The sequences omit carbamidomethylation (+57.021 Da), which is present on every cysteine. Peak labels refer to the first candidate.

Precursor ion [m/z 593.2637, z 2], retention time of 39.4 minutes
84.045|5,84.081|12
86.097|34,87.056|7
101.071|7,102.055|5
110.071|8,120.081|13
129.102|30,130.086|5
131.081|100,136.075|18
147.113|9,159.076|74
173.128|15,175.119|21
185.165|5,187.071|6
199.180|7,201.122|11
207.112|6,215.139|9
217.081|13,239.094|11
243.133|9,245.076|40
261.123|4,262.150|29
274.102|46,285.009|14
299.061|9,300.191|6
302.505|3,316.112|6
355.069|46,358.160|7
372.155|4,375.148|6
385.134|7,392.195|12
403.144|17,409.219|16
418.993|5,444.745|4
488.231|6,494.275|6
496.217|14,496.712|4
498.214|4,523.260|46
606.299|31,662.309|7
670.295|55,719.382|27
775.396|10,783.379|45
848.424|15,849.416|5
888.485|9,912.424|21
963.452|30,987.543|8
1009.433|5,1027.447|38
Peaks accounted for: 175.12 = y1 +R; 262.15 = y2 +S; 409.22 = y3 +F; 523.26 = y4 +N; 670.30 = y5 +M[Oxidation]; 783.38 = y6 +L; 392.20 = y6++; 912.42 = y7 +E; 1027.45 = y8 +D; 159.08 = b2 +SA; 274.10 = b3 +D; 403.14 = b4 +E; 606.30 = y5-CH4SO; 719.38 = y6-CH4SO; 848.42 = y7-CH4SO; 963.45 = y8-CH4SO; 1009.43 = y8-H2O; 385.13 = b4-H2O; 498.21 = b5-H2O; 131.08 = a2; 375.15 = a4; 187.07 = internal AD; 215.14 = internal EL-CO; 217.08 = internal DE-CO; 243.13 = internal EL; 245.08 = internal DE; 316.11 = internal ADE; 358.16 = internal DEL; 84.05 = imm E-H2O; 86.10 = imm L/I; 87.06 = imm N; 102.06 = imm E; 120.08 = imm F
Best candidate: SADELM[Oxidation]NFSR
How sure: 99%
Other contenders: none in contention
PTMs: oxidation on M6
Molecular formula: C48H76N14O19S
Monoisotopic mass: 1184.5132 Da
Mass error: -0.3 ppm
Backbone bonds with an ion: 8 of 9
Observed mass: 1184.513 Da

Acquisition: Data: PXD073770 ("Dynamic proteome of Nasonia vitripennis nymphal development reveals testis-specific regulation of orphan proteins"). Species: Nasonia vitripennis. Digested with trypsin. Instrument of acquisition: Q Exactive HF.